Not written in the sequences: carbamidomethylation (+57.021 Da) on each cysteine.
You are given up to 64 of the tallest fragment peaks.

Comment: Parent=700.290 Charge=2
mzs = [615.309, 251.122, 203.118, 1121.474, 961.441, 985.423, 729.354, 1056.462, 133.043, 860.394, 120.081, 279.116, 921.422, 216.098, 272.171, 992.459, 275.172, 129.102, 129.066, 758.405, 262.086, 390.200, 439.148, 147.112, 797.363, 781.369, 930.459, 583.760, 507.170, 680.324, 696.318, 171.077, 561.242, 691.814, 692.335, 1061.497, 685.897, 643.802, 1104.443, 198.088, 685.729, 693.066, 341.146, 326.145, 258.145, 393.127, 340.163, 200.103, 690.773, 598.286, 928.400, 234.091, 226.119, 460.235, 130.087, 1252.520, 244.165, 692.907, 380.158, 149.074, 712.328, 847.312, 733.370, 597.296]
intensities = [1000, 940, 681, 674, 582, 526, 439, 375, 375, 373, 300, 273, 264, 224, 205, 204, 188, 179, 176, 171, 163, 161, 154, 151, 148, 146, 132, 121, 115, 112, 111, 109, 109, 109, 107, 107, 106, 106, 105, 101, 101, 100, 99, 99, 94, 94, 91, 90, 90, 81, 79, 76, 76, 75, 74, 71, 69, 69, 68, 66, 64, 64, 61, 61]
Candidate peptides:
#1 FMCTMNPQDQK [0.90]
PTMs: only the fixed ones
Formula: C57H90N16O19S3
Theoretical neutral mass: 1398.5730 Da
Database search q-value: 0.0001
Species: Mus musculus
Neutral mass: 1398.565 Da
Order not fixed by the main ion series: P7-Q8
Identified fragments:
m/z 615.31: y5
m/z 251.12: a2
m/z 1121.47: y9
m/z 961.44: y8
m/z 729.35: y6
m/z 133.04: imm(C(cam))
m/z 860.39: y7
m/z 120.08: imm(F)
m/z 279.12: b2
m/z 275.17: y2
m/z 129.10: y1-18
m/z 262.09: internal CT
m/z 390.20: y3
m/z 439.15: b3
m/z 147.11: y1
m/z 507.17: internal CTMN
m/z 561.24: y9(2+)
m/z 1104.44: y9-17
m/z 341.15: internal PQD
m/z 258.15: y2-17
m/z 393.13: internal MCT
m/z 340.16: internal NPQ
m/z 598.29: y5-17
m/z 234.09: internal CT-28
m/z 226.12: internal PQ
m/z 130.09: y1-17
m/z 1252.52: y10
m/z 712.33: y6-17
m/z 597.30: y5-18
Looks chimeric with: GASQAGMTGYGM(ox)PR/2 at m/z 700.31, with b2 129.07, b3 216.10, y2 272.17, y6 696.32, y7 797.36, y8 928.40, y9 985.42, y10 1056.46

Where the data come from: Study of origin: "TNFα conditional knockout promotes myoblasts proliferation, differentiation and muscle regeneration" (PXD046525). Species: Mus musculus. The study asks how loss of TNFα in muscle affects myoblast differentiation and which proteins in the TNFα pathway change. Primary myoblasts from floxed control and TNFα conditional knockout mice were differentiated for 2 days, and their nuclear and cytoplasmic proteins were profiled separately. Conditions of this sample: material: primary myoblasts; genotype: floxed control (Tnf flox); time: 2 days differentiation; extract: nuclear protein fraction. The sample was digested using trypsin. The spectra come from Orbitrap Exploris 480, and fragmentation was by HCD.